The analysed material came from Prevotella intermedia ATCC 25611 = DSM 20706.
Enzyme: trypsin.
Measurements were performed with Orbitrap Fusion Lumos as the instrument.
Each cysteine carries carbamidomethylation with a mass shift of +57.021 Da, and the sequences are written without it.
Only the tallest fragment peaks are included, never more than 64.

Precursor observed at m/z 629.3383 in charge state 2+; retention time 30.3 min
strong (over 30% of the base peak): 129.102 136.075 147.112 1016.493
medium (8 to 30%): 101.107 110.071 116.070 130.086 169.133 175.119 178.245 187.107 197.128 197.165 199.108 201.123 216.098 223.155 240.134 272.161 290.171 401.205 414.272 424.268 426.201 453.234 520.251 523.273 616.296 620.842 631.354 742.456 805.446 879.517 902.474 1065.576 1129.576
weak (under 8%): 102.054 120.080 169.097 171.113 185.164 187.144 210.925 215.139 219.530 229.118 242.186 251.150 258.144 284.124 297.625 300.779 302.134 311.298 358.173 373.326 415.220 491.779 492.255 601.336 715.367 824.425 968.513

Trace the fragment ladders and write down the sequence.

At charge 2+, a precursor m/z of 629.3383 gives a neutral mass of 1256.662 Da.

Series: y; read from: C-terminus; start: water plus a proton (19.018):
y1 147.112: +128.094 = K
y2 290.171: +143.059 = E(+14.02)
y3 453.234: +163.063 = Y
y4 616.296: +163.062 = Y
y5 715.367: +99.071 = V
y? 1016.493: +301.126 = a gap, perhaps D + W
y? 1129.576: +113.083 = L/I
Spacing between the final y ion and MH+: 128.09 = K

b ions, from the N-terminus, starting at a proton (1.007):
b2 242.186: +241.179 = a gap, perhaps K + L/I
b? 805.446: +563.260 = a gap, not read here
b? 968.513: +163.067 = Y
Delta (MH+ - H2O - last b): 271.15 = a gap, perhaps D + R

Reading, N- to C-terminus: KL[301.126 Da]VYYE[+14.0157]K (unresolved stretches are given as masses). Each L may be isoleucine.

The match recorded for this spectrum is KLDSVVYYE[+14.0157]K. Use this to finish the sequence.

Gap 301.126 -> DSV (301.127)
The peptide's calculated mass is 1256.665 Da.

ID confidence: 90%
Explained peaks: 147.112: y(1), 290.171: y(2), 453.234: y(3), 616.296: y(4), 715.367: y(5), 1016.493: y(8), 1129.576: y(9), 242.186: b(2), 272.161: b(5)++, 805.446: b(7), 968.513: b(8), 129.102: y(1)-H2O, 130.086: y(1)-NH3, 101.107: a(1), 284.124: DSV-H2O internal, 302.134: DSV internal, 401.205: DSVV internal, 415.220: LDSV internal, 426.201: VYY internal, 136.075: immonium Y